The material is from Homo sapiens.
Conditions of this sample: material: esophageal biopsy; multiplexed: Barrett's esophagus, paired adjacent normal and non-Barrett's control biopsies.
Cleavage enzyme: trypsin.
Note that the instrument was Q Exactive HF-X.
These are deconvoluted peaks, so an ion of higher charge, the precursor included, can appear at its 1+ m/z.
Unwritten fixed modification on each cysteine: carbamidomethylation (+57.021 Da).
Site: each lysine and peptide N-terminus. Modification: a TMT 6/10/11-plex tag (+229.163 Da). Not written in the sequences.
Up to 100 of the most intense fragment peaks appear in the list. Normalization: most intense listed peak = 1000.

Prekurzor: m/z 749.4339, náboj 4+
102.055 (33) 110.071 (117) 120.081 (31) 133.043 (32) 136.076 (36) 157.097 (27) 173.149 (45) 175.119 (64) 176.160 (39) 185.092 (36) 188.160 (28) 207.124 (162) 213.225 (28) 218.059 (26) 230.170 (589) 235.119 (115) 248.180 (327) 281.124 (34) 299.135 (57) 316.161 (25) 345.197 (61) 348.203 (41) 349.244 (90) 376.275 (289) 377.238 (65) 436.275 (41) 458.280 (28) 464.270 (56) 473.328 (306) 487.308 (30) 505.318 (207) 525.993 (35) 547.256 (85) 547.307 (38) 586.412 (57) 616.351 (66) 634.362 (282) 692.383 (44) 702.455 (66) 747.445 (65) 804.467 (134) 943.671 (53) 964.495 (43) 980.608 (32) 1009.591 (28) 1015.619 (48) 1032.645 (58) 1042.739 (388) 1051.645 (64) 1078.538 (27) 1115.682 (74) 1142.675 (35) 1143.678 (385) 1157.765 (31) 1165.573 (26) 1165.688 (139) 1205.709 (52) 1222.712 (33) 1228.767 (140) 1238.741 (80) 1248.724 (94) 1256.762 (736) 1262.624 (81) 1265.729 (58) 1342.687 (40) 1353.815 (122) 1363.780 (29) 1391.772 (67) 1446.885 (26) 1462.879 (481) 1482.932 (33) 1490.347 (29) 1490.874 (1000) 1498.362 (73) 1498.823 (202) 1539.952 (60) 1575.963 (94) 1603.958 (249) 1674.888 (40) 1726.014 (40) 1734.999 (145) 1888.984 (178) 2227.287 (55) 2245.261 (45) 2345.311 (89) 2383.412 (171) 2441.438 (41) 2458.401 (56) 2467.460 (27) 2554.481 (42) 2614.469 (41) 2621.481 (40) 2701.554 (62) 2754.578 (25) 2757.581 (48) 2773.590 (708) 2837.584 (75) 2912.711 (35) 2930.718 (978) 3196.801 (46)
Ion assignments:
mz,ion
376.275,y1 +K
473.328,y2 +P
586.412,y3 +L
943.671,y4 +K
1042.739,y5 +V
1157.765,y6 +D
1482.932,y9 +PEV
1539.952,y10 +G
1726.014,y12 +GE
1115.682,y14^2 +FK
377.238,b1 +F
464.270,b2 +S
2467.460,y17-64
2554.481,y18-64
547.307,b3-64
1205.709,b7-64
1391.772,b9-64
1674.888,b12-64
1888.984,b14-64
2345.311,b16-64
2458.401,b17-64
349.244,a1
436.275,a2
102.055,immonium E
120.081,immonium F
230.170,whole tag
Candidate: FSM[Oxidation]PGFKGEGPEVDVKLPK, highly likely
Elemental formula: C127[13C]16H228N26[15N]4O36S
Calculated mass: 2993.7071 Da
Precursor mass error: -0.2 ppm
Backbone bonds with an ion: 12 of 18
Protein: Neuroblast differentiation-associated protein AHNAK (AHNAK, Q09666)
Stretches of unproven order: M3-G5, F6-K7, G8-E9, P11-V13